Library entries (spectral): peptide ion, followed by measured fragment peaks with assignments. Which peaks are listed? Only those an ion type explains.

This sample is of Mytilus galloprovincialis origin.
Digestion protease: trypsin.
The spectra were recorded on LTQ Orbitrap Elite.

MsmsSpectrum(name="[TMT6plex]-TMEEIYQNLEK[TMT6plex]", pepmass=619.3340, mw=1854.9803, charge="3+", ions={833.425: (53, "b(5)"), 720.343: (100, "b(4)"), 591.303: (47, "b(3)"), 505.318: (36, "y(2)"), 376.275: (27, "y(1)"), 331.218: (24, "b(1)"), 230.171: (31, "tag ion"), 136.076: (78, "Imm-Y")})
Match probability: 0.99

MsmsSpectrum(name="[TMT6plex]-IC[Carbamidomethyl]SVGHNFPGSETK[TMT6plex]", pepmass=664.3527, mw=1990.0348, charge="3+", ions={997.500: (4, "b(7)"), 994.532: (7, "y(7)"), 976.525: (2, "y(7)-18"), 883.462: (9, "b(6)"), 855.467: (8, "a(6)"), 847.472: (69, "y(6)"), 750.418: (32, "y(5)"), 746.407: (100, "b(5)"), 693.398: (10, "y(4)"), 689.385: (25, "b(4)"), 671.377: (2, "b(4)-18"), 661.389: (13, "a(4)"), 606.364: (4, "y(3)"), 590.317: (21, "b(3)"), 562.318: (4, "a(3)"), 503.284: (6, "b(2)"), 477.321: (15, "y(2)"), 376.275: (20, "y(1)"), 343.255: (4, "b(1)"), 315.260: (4, "a(1)"), 309.130: (3, "int. GHN"), 252.109: (4, "int. HN"), 230.170: (43, "tag ion"), 195.088: (3, "int. GH"), 167.093: (8, "int. GH-28"), 120.081: (10, "Imm-F"), 110.071: (67, "Imm-H")})
Match probability: 0.99